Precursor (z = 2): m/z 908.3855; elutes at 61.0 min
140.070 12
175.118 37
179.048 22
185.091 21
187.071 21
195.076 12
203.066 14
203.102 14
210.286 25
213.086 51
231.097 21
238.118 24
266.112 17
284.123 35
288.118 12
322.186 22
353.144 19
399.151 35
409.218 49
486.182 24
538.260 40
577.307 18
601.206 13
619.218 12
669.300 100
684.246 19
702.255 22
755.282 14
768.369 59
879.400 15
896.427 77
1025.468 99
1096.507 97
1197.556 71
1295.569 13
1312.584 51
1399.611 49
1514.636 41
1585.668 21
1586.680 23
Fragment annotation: 175.118: y1 +R; 322.186: y2 +F; 409.218: y3 +S; 538.260: y4 +E; 669.300: y5 +M; 768.369: y6 +V; 896.427: y7 +Q; 1025.468: y8 +E; 1096.507: y9 +A; 1197.556: y10 +T; 1312.584: y11 +D; 1399.611: y12 +S; 1514.636: y13 +D; 1585.668: y14 +A; 231.097: b2 +ET; 619.218: b6; 879.400: y7-NH3; 213.086: b2-H2O; 284.123: b3-H2O; 399.151: b4-H2O; 486.182: b5-H2O; 601.206: b6-H2O; 702.255: b7-H2O; 203.102: a2; 187.071: internal AD; 203.066: internal DS; 288.118: internal TAD; 1586.680: y14 M+1
Assignment: ETADSDTAEQVMESFR (prob. 0.99)
Mass error: -3.5 ppm | Share of listed intensity explained: 84% | Bonds covered: 14 of 15 | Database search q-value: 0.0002 | Protein match: Alpha-actinin-1-like (LOC116297027, A0A6P8HXB0) | Neutral mass: 1814.756 Da | Residues whose order the peaks leave open: E1-T2

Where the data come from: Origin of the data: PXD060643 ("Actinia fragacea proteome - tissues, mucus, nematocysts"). Sample source (organism): Actinia fragacea. Experimental condition: material: nematocysts; extract: SDT buffer protein extract, trypsin digest. Protein digestion was performed with trypsin. Spectra were acquired on Q Exactive HF.